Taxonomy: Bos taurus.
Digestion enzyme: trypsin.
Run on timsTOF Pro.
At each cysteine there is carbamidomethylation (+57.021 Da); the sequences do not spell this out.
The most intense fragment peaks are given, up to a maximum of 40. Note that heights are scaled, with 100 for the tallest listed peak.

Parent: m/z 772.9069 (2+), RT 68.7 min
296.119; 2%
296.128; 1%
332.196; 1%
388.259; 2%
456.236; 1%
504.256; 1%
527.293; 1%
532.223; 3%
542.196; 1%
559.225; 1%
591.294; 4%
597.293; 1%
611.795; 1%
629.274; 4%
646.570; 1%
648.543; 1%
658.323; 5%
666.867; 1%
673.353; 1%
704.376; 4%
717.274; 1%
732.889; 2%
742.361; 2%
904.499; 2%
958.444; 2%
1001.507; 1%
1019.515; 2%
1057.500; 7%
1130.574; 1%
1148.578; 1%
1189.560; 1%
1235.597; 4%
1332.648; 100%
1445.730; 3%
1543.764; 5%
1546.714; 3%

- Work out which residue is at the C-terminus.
  Lysine, K.

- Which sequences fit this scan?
  VIPSEDSLLSEVEK
Confidence in the match: 99%
Other possibilities: none in contention

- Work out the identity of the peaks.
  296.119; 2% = n/a
296.128; 1% = n/a
332.196; 1% = n/a
388.259; 2% = n/a
456.236; 1% = n/a
504.256; 1% = n/a
527.293; 1% = n/a
532.223; 3% = n/a
542.196; 1% = n/a
559.225; 1% = n/a
591.294; 4% = y5
597.293; 1% = n/a
611.795; 1% = n/a
629.274; 4% = PSEDSL internal
646.570; 1% = n/a
648.543; 1% = n/a
658.323; 5% = y12-NH3^2
666.867; 1% = n/a
673.353; 1% = n/a
704.376; 4% = y6
717.274; 1% = n/a
732.889; 2% = n/a
742.361; 2% = n/a
904.499; 2% = y8
958.444; 2% = n/a
1001.507; 1% = y9-H2O
1019.515; 2% = y9
1057.500; 7% = n/a
1130.574; 1% = y10-H2O
1148.578; 1% = y10
1189.560; 1% = n/a
1235.597; 4% = y11
1332.648; 100% = y12
1445.730; 3% = y13
1543.764; 5% = n/a
1546.714; 3% = n/a

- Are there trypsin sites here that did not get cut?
  Missed sites: 0.

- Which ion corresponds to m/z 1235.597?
  It is y11 at m/z 1235.597: the last 11 residues (SEDSLLSEVEK), charge 1+.

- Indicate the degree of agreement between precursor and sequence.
  m/z (calc) = 772.9063; error = +0.7 ppm.